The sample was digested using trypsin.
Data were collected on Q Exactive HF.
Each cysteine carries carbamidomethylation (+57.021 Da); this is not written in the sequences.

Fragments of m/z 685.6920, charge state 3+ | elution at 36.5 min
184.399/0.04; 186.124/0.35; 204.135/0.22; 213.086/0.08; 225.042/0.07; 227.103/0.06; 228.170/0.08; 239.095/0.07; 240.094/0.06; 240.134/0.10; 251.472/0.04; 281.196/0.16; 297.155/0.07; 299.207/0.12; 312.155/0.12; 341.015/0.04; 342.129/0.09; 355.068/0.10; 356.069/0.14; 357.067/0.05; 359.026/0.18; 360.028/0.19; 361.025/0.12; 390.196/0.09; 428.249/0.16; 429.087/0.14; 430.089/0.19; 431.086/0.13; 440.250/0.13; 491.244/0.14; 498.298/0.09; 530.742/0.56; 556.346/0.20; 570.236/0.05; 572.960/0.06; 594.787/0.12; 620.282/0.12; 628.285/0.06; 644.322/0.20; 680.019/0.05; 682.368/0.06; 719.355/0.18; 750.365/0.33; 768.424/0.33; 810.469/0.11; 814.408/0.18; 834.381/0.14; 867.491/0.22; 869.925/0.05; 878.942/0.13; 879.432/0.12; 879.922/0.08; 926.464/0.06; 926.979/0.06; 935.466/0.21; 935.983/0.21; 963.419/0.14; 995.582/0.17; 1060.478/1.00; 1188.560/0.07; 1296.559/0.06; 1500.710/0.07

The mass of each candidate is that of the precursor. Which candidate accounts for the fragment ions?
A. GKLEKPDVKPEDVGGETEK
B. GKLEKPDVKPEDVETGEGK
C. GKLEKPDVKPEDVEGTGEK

Final answer: B, GKLEKPDVKPEDVETGEGK.

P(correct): 0.99
Interpreted peaks: 1060.478 -> y10, 530.742 -> y10++, 186.124 -> b2, 750.365 -> y14++, 768.424 -> b7, 204.135 -> y2, 867.491 -> b8, 935.466 -> y17++, 644.322 -> y12++, 556.346 -> b5, 814.408 -> y15++, 719.355 -> y7, 995.582 -> b9, 281.196 -> b3-H2O, 428.249 -> b4, 491.244 -> y5, 963.419 -> y9, 834.381 -> y8, 440.250 -> internal KPDV, 878.942 -> y16++, 312.155 -> internal PDV, 594.787 -> y11++, 620.282 -> y6, 299.207 -> b3, 342.129 -> internal PED, 390.196 -> y4, 498.298 -> b9++, 213.086 -> internal PD, 228.170 -> internal VK, 1188.560 -> y11, 926.464 -> b17++, 227.103 -> internal PE, 570.236 -> internal PEDVE, 869.925 -> y16-H2O++, 680.019 -> p-NH3+++